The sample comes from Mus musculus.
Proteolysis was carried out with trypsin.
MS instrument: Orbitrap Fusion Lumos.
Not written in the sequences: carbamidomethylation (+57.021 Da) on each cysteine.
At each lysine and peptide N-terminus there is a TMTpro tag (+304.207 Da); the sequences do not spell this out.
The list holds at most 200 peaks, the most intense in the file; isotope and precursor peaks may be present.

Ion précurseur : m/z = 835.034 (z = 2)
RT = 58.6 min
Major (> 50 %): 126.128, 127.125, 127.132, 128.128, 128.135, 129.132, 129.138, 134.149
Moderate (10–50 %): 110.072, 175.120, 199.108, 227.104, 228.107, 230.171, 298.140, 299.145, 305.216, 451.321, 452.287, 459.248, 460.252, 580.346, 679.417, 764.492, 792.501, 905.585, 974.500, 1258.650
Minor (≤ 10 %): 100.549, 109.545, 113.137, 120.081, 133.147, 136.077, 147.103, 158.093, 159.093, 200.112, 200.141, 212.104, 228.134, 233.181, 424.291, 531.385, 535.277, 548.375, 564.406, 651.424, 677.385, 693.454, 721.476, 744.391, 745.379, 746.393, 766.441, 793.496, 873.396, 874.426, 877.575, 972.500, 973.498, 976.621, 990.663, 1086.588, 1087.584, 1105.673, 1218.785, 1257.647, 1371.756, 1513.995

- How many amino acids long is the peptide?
  9 residues long.

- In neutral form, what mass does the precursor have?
  By the relation M = (m/z − 1.00728) × 2, M is 1668.053 Da.

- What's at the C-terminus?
  Lysine (K)

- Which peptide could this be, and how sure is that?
  FQVLLAELK (confident, 99%)

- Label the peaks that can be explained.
  134.15	reporter ion
127.13	reporter ion
128.13	reporter ion
127.13	reporter ion
129.13	reporter ion
128.14	reporter ion
126.13	reporter ion
129.14	reporter ion
679.42	b3+
580.35	b2+
792.50	b4+
452.29	b1+
451.32	y1+
905.59	b5+
305.22	whole tag
764.49	y4+
424.29	a1+
564.41	y2+
120.08	imm F
877.58	y5+
1105.67	b7+
693.45	y3+
651.42	a3+
976.62	b6+
228.13	internal QV
990.66	y6+
133.15	reporter ion
200.14	internal QV-CO

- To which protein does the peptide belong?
  COMM domain-containing protein 4 (Commd4, Q9CQ02), residues 181 to 189.

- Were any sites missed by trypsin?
  Zero missed sites.

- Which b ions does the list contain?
  b1, b2, b3, b4, b5, b6 and b7.